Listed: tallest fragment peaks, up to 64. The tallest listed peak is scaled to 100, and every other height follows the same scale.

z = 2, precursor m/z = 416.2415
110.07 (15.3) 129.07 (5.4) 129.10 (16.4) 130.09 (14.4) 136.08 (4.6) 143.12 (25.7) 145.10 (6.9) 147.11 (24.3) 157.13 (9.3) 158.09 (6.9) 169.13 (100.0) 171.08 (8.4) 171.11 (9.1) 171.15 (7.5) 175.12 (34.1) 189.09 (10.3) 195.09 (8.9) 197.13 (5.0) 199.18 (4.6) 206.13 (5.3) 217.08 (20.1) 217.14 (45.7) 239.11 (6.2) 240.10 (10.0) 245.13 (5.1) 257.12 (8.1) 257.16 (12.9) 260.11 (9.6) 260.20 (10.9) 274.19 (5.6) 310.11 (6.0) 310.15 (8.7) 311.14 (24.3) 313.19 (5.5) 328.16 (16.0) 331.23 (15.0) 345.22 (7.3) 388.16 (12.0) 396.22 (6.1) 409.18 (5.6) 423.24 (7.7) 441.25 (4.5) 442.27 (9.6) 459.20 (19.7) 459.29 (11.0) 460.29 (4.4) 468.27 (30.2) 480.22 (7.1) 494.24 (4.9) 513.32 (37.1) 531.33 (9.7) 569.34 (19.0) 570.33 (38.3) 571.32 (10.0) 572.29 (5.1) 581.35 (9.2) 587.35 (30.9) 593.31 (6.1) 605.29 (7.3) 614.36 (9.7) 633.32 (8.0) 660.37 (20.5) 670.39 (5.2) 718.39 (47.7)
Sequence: LMQQAIK
Match confidence: secure
Modified residues: none
Formula: C36H66N10O10S
Explained intensity: 36%
Cleavages seen: 6 of 6
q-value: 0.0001
Protein: Outer membrane protein-like protein (Moth_2342, Q2RG11)
Residues: 101-107
Fragment ions: y1-H2O+ 129.10, y1-NH3+ 130.09, y1+ 147.11, a2+ 217.14, b2+ 245.13, y2+ 260.20, int. QAI 313.19, int. QQA 328.16, y3+ 331.23, int. MQQ 388.16, int. QQAI 441.25, y4-NH3+ 442.27, int. MQQA 459.20, y4+ 459.29, y5-NH3+ 570.33, b5+ 572.29, y5+ 587.35, y6+ 718.39
Looks chimeric with: ALHGDVAIGHVR [z=3] - y1+ 175.12, y2+ 274.19, y4+ 468.27, b5+ 494.24, y5+ 581.35, b6+ 593.31

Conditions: Origin (species): Moorella thermoacetica ATCC 39073. Conditions of this sample: strain: ATCC 39073. Cleavage enzyme: trypsin. These are HCD spectra acquired on Orbitrap Fusion Lumos.